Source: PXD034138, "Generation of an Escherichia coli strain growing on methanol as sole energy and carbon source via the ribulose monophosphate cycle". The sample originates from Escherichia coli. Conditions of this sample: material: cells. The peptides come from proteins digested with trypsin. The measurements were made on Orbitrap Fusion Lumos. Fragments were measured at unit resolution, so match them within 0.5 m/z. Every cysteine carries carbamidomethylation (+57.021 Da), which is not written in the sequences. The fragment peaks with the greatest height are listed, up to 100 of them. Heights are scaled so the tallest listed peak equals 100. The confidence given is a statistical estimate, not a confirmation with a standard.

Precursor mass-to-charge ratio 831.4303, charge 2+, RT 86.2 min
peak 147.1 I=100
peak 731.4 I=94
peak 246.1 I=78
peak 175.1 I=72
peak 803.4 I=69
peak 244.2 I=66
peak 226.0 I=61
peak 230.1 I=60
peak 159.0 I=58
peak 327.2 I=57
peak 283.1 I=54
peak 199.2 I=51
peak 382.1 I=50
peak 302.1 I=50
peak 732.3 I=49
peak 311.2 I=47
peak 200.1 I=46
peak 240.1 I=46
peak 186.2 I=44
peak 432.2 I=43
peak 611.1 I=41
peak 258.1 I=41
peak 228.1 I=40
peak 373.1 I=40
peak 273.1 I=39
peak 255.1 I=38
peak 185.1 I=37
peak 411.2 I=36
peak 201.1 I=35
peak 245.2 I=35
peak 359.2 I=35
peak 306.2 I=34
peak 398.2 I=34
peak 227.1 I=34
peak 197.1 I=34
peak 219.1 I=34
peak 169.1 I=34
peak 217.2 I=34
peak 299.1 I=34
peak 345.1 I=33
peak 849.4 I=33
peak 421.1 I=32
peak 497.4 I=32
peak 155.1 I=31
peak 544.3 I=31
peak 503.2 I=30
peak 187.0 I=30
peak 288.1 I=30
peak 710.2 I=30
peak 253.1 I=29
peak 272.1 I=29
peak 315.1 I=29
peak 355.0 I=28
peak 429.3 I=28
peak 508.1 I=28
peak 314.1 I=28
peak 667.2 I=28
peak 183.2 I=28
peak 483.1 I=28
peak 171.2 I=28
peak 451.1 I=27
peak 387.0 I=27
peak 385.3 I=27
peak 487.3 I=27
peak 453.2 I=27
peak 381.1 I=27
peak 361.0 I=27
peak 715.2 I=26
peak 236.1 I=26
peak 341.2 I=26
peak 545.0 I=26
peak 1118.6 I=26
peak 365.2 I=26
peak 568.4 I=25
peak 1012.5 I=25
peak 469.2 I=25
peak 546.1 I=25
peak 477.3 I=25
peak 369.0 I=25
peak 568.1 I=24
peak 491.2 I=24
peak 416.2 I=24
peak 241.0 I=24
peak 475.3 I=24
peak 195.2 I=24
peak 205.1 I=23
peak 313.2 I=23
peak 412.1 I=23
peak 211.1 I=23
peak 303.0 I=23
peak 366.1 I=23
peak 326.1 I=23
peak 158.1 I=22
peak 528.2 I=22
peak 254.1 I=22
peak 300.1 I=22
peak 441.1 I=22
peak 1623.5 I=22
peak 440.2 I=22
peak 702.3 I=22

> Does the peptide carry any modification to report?
No, nothing to report.

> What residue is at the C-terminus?
Lysine, symbol K.

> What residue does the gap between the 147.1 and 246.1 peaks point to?
That is a gap of 99.0, so it matches valine (V) (residue mass 99.1).

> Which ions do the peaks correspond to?
ion	m/z
y1 +K	147.1
y2 +V	246.1
y3 +V	345.1
y4 +S	432.2
y5 +A	503.2
y10	1118.6
b2 +GK	186.2
b3 +K	314.1
b4 +D	429.3
b5 +D	544.3
b8 +AAY	849.4
b9 +Y	1012.5
y2-H2O	228.1
y3-H2O	327.2
b2-NH3	169.1
b4-H2O	411.2
a2	158.1

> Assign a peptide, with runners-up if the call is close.
GKKDDAAYYFASVVK (confidence 99%)

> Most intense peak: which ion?
Ion y1 is the peak at m/z 147.1: the last residue (K), charge 1+.